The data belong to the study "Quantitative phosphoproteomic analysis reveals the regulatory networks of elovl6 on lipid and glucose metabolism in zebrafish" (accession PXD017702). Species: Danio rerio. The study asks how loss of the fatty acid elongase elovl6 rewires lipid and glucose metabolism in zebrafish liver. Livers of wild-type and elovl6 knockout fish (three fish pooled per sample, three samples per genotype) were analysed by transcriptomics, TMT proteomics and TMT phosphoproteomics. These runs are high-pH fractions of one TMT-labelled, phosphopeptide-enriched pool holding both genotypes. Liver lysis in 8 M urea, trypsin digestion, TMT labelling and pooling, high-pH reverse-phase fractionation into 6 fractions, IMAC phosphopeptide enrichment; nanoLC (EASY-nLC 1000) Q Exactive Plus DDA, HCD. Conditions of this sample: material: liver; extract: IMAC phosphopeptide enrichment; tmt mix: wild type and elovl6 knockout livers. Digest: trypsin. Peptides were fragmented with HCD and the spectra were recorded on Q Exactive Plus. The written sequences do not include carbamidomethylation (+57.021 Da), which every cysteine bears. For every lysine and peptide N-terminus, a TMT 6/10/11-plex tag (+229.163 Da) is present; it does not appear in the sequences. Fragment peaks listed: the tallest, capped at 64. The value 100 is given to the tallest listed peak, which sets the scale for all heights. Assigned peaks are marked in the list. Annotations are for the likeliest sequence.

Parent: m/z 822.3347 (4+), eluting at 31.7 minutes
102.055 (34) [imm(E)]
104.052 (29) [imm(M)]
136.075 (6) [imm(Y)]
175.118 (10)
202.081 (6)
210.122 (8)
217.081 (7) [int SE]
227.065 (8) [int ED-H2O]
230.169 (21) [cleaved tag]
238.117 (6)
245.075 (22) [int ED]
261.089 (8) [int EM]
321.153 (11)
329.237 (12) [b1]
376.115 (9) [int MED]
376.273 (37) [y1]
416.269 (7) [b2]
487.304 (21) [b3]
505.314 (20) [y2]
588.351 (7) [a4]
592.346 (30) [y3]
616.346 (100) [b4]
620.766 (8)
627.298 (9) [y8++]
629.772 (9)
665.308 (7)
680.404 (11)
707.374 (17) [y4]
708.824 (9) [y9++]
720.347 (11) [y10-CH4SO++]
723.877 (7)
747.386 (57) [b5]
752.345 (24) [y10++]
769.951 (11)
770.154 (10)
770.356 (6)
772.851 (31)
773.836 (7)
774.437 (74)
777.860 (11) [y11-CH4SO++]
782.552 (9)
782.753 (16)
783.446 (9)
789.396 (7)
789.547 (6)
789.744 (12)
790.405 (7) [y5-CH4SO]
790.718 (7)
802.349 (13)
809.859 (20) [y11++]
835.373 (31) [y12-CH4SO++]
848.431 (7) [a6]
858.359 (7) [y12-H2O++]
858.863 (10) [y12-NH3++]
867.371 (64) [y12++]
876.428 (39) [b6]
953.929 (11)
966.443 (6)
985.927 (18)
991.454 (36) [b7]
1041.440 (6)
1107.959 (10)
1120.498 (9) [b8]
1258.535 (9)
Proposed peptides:
#1 VSAEMEDES[Phospho]S[Phospho]VDDSYRENM[Oxidation]DSEK: high
Mods: phosphorylation on S9, phosphorylation on S10 and oxidation on M19
Elemental formula: C120[13C]8H204N30[15N]2O60P2S2
Calculated monoisotopic mass: 3285.3021 Da
Intensity explained: 67%
Backbone bonds with an ion: 17 of 22
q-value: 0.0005
Source protein: Sodium-coupled neutral amino acid transporter 4 isoform X1 (slc38a4, A0AC58J6E0)
Observed mass: 3285.310 Da